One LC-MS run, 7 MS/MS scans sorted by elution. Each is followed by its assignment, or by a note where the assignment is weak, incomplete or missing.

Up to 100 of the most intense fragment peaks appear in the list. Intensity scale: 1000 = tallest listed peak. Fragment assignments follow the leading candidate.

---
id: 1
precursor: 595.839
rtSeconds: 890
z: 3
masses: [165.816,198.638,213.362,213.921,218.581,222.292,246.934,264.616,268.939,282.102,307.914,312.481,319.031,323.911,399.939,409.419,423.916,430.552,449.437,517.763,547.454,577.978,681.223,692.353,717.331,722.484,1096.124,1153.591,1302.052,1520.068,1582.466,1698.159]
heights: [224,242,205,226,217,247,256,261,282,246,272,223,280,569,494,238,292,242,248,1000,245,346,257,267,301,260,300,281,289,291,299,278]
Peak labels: -
Rank 1: no peptide assigned
Neutral mass: 1784.495 Da

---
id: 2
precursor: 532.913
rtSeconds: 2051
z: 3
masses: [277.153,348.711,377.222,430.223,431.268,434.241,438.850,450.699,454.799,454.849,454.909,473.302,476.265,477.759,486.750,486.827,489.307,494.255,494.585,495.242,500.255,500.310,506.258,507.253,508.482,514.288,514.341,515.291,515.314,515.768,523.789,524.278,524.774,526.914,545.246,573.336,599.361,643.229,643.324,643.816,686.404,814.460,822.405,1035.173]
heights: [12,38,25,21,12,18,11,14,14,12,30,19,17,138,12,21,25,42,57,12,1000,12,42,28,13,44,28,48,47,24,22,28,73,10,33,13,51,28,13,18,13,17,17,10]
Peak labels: -
Rank 1: no peptide assigned
Neutral mass: 1595.717 Da

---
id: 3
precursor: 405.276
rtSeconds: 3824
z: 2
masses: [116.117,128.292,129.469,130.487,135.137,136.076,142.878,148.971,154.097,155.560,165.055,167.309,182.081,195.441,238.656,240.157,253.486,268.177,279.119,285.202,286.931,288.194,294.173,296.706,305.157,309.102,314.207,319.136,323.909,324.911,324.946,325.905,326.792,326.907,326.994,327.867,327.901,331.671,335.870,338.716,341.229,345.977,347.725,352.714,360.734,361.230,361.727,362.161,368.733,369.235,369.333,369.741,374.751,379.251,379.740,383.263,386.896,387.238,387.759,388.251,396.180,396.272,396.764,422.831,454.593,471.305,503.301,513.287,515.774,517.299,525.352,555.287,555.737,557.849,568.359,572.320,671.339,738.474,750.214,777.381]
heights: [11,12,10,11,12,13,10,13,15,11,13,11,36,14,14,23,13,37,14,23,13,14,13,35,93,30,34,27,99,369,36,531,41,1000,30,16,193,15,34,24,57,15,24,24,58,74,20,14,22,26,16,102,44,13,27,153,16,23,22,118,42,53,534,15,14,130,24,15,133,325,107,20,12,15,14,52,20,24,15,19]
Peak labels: -
Rank 1: no reliable match
Neutral mass: 808.537 Da

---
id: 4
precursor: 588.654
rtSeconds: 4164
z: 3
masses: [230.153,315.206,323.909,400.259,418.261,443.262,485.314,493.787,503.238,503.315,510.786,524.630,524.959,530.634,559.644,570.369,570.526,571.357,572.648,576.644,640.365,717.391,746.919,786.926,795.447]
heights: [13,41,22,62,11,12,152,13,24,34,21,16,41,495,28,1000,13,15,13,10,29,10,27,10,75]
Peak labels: -
Rank 1: no reliable match
Neutral mass: 1762.940 Da

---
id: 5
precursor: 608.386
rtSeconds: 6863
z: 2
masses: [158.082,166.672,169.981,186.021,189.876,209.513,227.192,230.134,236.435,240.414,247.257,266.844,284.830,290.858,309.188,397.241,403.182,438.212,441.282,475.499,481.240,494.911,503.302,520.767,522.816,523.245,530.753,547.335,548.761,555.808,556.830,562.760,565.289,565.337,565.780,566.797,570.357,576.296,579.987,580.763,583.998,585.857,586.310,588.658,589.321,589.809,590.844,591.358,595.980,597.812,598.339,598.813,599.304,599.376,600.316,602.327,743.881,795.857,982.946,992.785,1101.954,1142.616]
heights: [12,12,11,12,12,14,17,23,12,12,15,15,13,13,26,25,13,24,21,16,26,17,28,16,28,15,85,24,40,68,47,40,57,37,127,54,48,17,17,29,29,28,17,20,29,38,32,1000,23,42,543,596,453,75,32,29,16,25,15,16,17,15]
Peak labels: -
Rank 1: no confident match
Neutral mass: 1214.757 Da

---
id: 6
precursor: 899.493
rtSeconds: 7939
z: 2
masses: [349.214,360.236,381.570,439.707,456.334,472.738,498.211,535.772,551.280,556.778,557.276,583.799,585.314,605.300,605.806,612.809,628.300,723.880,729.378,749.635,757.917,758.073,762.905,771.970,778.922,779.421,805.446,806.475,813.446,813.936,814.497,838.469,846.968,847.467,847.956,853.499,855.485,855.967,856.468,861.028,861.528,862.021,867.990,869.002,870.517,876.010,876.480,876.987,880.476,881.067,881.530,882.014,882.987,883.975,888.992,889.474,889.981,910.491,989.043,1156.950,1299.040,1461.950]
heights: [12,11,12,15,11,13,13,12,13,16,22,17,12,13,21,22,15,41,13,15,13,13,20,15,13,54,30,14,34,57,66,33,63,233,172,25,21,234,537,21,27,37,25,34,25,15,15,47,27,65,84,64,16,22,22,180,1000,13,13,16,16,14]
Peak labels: -
Rank 1: none found
Neutral mass: 1796.971 Da

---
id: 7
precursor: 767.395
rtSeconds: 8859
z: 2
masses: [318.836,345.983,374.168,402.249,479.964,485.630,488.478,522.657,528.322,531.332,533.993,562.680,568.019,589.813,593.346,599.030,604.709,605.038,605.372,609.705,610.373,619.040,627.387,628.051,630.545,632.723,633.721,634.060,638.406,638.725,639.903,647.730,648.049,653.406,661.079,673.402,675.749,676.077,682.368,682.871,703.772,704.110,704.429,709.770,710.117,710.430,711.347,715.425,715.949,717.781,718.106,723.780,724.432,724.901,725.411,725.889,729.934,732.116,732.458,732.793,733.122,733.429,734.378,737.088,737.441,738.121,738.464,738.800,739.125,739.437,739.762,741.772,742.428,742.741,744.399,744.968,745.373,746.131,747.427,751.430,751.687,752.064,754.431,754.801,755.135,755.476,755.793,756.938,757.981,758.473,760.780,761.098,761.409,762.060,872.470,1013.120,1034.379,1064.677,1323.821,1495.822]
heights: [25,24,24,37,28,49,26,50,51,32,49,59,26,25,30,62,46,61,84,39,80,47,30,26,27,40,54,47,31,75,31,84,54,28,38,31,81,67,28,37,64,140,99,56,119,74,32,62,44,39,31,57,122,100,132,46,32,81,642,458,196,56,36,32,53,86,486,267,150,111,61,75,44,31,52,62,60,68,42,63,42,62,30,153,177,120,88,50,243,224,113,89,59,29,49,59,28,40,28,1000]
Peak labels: -
Rank 1: no peptide assigned
Neutral mass: 1532.775 Da

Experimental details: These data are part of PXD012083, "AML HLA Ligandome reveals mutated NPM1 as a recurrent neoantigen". Organism(s): Homo sapiens. Recorded for this sample: material: peripheral blood mononuclear cells; clinical group: acute myeloid leukemia; extract: HLA-bound peptides (immunoprecipitation). The peptides were measured without protease digestion. Dissociation method: CID.